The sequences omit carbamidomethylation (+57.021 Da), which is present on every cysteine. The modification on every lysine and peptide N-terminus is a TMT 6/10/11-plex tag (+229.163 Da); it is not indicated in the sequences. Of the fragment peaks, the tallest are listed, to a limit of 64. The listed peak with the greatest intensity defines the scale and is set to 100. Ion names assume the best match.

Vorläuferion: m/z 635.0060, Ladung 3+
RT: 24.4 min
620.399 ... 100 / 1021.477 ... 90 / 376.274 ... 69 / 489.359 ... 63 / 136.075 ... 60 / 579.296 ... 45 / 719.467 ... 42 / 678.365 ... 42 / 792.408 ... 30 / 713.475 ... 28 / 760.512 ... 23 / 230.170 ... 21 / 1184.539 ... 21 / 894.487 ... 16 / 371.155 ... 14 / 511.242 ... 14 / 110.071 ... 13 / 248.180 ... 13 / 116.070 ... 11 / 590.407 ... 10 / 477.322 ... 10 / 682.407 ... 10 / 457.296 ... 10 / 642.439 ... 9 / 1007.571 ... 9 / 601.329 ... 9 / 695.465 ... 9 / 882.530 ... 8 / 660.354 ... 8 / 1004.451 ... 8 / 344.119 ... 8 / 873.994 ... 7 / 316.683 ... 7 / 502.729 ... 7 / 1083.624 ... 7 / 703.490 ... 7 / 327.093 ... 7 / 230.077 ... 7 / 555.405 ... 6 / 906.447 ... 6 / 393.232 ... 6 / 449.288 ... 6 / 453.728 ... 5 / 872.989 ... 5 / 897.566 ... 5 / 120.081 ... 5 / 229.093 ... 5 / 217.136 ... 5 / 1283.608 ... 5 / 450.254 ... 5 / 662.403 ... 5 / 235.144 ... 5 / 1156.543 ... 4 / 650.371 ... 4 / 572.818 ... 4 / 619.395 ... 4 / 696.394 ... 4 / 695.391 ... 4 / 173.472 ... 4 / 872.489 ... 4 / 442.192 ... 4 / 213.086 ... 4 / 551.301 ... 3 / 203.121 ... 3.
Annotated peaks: y1 +K (376.27); y2 +I (489.36); y3 +M (620.40); y4 +V (719.47); y5 +Y (882.53); b1 +Y (393.23); b2 +G (450.25); b3 +E (579.30); b4 +V (678.37); b5 +N (792.41); b6 +N (906.45); b7 +D (1021.48); b8 +Y (1184.54); b9 +V (1283.61); b4-H2O (660.35); b7-NH3 (1004.45); a3 (551.30); a4 (650.37); a8 (1156.54); NN internal (229.09); ND internal (230.08); NND internal (344.12); Imm-Y (136.08); tag ion (230.17)
Proposed sequence: YGEVNNDYVMIK
Chance of being right: 99%
Modified residues: only the fixed ones
Calculated mass: 1901.9963 Da
Mass error: -0.1 ppm
Intensity explained: 67%
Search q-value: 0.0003
Taxon: Chaetomium thermophilum
Observed mass: 1901.996 Da
Residues whose order the peaks leave open: none
Apparently also in the isolation window: NLPQPDLHGLITK (3+, m/z 635.38): b2 (457.30); y2 (477.32); y3 (590.41); b4 (682.41); y4 (703.49); y5 (760.51); b6 (894.49); y6 (897.57); b7 (1007.57)

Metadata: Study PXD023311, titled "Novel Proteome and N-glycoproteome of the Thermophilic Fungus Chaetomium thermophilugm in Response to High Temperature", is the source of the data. The specimen is from Thermochaetoides thermophila. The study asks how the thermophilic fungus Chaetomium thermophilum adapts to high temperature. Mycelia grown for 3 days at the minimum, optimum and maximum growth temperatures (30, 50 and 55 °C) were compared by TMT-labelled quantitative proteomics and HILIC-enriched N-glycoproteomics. Recorded for this sample: strain: CGMCC 3.17990; material: mycelium; medium: CCM medium; time: 3 days growth; temperature: 30, 50 and 55 °C mixed in one TMT set; fraction: 17. For digestion, trypsin was used. Which instrument and fragmentation? Q Exactive Plus and HCD.